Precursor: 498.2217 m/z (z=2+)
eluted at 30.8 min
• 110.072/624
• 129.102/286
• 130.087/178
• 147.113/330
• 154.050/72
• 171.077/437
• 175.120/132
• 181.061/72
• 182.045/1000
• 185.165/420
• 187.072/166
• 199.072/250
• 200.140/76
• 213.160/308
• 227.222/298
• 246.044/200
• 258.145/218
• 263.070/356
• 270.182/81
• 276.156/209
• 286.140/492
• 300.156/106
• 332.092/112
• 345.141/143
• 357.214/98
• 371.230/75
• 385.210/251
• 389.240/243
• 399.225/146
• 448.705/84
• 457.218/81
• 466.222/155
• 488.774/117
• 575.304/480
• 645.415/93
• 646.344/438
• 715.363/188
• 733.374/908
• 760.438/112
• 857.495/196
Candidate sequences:
1) DM[+15.9949]SAGELEK | 0.99
Molecular formula: C39H66N10O18S | Theoretical neutral mass: 994.4277 Da | Explained intensity: 46% | Backbone bonds with an ion: 6 of 8 | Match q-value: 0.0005 | Protein match: Myosin-11a (myh11a, Q4U0S2) | Position in protein: 206-214 | Protein's organism: Danio rerio | Order not shown by the fragments: D1-M2, G5-E6
Peaks accounted for:
• 110.072/624 ?
• 129.102/286 y1-H2O
• 130.087/178 y1-NH3
• 147.113/330 y1
• 154.050/72 ?
• 171.077/437 ?
• 175.120/132 ?
• 181.061/72 ?
• 182.045/1000 ?
• 185.165/420 ?
• 187.072/166 ?
• 199.072/250 b2-CH4SO
• 200.140/76 ?
• 213.160/308 ?
• 227.222/298 ?
• 246.044/200 ?
• 258.145/218 y2-H2O
• 263.070/356 b2
• 270.182/81 ?
• 276.156/209 y2
• 286.140/492 ?
• 300.156/106 int(GEL)
• 332.092/112 b3-H2O
• 345.141/143 int(SAGE)
• 357.214/98 ?
• 371.230/75 y3-H2O
• 385.210/251 ?
• 389.240/243 y3
• 399.225/146 ?
• 448.705/84 ?
• 457.218/81 ?
• 466.222/155 precursor-CH4SO++
• 488.774/117 ?
• 575.304/480 y5
• 645.415/93 ?
• 646.344/438 y6
• 715.363/188 y7-H2O
• 733.374/908 y7
• 760.438/112 ?
• 857.495/196 ?

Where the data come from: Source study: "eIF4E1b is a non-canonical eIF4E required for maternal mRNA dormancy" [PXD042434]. The sample under study is from Danio rerio. Protein digestion was performed with trypsin. Fragmented using HCD.